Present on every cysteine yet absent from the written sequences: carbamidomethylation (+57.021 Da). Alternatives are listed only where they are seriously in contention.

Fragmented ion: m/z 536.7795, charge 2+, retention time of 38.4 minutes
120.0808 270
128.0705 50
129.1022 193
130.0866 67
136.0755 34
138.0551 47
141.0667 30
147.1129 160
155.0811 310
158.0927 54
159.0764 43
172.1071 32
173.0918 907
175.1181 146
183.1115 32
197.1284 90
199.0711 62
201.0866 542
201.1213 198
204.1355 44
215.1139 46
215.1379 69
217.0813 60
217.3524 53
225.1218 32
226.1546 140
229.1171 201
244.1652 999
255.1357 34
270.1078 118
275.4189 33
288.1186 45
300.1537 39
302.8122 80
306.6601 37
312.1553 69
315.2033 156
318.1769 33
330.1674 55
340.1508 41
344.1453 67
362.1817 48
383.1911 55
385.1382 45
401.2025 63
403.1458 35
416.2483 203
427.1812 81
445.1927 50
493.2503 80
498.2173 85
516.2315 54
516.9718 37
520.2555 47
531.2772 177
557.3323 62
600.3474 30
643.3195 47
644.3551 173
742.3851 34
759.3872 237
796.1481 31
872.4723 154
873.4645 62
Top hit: AELDIDTAPK [0.99]
Mods: none
Molecular formula: C46H77N11O18
Theoretical neutral mass: 1071.5448 Da
Precursor mass error: -0.3 ppm
Backbone bonds with an ion: 8 of 9
Protein match: Probable transcriptional regulatory protein PMI1113 (PMI1113, B4ETP5)
Residues: 207-216
Species: Proteus mirabilis
Neutral mass: 1071.544 Da
Order not shown by the fragments: A1-E2
Fragment matches: y1-H2O+ = 129.10, y1-NH3+ = 130.09, y1+ = 147.11, a2+ = 173.09, DT-H2O internal = 199.07, b2+ = 201.09, LD-CO internal = 201.12, DT internal = 217.08, y2-H2O+ = 226.15, LD internal = 229.12, y2+ = 244.17, DTA-H2O internal = 270.11, DTA internal = 288.12, IDT-H2O internal = 312.16, y3+ = 315.20, IDT internal = 330.17, DID internal = 344.15, IDTA internal = 401.20, y4+ = 416.25, DIDT internal = 445.19, y5+ = 531.28, y6+ = 644.36, y7+ = 759.39, y8+ = 872.47

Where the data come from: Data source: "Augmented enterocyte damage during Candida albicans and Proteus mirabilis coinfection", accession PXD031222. Organisms in this study: Candida albicans and Proteus mirabilis HI4320. Sample details: strain: HI4320; medium: KBM cell culture medium; treatment: none (unconditioned medium); time: 5 h. The proteins were cleaved with trypsin. Which instrument? Q Exactive HF.